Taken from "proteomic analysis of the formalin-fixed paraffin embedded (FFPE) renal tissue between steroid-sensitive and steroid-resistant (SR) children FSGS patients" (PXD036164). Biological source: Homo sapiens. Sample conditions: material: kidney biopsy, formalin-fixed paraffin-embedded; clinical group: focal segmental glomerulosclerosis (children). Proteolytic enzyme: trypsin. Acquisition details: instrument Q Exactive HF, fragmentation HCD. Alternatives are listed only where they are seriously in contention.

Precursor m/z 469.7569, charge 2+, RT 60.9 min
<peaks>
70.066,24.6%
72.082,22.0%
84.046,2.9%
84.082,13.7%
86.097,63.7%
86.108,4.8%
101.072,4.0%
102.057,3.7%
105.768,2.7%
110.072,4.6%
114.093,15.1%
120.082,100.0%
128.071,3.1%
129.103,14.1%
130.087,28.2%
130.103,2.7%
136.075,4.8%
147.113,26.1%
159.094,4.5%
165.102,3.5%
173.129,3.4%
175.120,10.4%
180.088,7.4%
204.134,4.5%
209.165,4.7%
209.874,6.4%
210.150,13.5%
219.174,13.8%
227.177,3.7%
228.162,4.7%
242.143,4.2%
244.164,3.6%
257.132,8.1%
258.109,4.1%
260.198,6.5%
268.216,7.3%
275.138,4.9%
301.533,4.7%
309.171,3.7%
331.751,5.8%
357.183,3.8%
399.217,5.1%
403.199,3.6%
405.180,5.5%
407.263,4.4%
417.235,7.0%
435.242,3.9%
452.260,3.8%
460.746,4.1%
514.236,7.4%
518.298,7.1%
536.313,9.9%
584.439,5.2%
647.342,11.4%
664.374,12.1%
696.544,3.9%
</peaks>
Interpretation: (fo)-VFQEFIK
Estimated probability: 0.90
Elemental formula: C46H67N9O12
Theoretical neutral mass: 937.4909 Da
Precursor mass error: +8.9 ppm
Bond coverage: 6 of 6
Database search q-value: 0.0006
Source protein: Annexin A6 (ANXA6, P08133)
Position in protein: 562-568
Protein's organism: Homo sapiens
Neutral mass: 937.499 Da
Stretches of unproven order: none
Peak annotations: immonium V (72.082), immonium K-NH3 (84.082), immonium L/I (86.097), immonium Q (101.072), immonium E (102.057), immonium F (120.082), b1 (128.071), y1-H2O (129.103), y1-NH3 (130.087), y1 (147.113), b2-H2O (257.132), QE internal (258.109), y2 (260.198), b2 (275.138), b3 (403.199), FQE internal (405.180), y3 (407.263), precursor-H2O^2+ (460.746), b4-H2O (514.236), y4-H2O (518.298), y4 (536.313), y5-NH3 (647.342), y5 (664.374)